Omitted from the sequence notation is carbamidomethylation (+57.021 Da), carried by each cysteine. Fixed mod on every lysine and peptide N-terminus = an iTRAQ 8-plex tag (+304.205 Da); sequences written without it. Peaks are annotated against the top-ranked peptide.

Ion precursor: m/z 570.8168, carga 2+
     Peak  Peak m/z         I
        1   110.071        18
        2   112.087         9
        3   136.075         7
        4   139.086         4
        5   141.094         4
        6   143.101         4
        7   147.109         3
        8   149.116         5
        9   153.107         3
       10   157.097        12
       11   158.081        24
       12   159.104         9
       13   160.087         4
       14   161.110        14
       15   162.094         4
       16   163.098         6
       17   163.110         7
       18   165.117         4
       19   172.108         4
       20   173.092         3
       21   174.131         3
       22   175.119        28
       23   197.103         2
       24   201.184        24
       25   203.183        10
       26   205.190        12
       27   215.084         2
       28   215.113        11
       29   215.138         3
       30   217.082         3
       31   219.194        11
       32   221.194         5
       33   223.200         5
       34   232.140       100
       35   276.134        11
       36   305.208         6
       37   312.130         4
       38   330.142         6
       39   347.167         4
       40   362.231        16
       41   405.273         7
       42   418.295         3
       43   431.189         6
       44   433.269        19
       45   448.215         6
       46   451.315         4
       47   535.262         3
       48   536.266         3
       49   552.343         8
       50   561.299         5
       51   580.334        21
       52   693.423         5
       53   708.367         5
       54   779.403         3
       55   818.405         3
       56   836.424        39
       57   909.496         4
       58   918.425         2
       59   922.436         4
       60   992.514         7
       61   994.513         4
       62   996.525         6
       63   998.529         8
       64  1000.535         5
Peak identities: 232.140 (y2) | 175.119 (y1) | 580.334 (b3) | 433.269 (b2) | 362.231 (b1) | 215.113 (y2-17) | 112.087 (Imm-R-17) | 552.343 (a3) | 405.273 (a2) | 448.215 (y4) | 330.142 (y3-17) | 431.189 (y4-17) | 708.367 (y6) | 693.423 (b4) | 561.299 (y5) | 347.167 (y3) | 909.496 (b6) | 779.403 (y7) | 215.138 (int IT) | 217.082 (int TD)
Candidate: GAFITDGR, very strong, 99%
PTMs: only the fixed ones; Theoretical neutral mass: 1139.6242 Da; Precursor mass error: -4.5 ppm; Explained intensity: 45%; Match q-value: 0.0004; Protein: acetylglutamate kinase (PTTT1_LOCUS5746, A0A8J9S0A4); Position in protein: 295-302; Precursor neutral mass: 1139.619 Da

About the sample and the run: This sample is of Phaeodactylum tricornutum origin. Sample conditions: material: cells. The digest was prepared with trypsin. The spectra were recorded on LTQ Orbitrap Velos.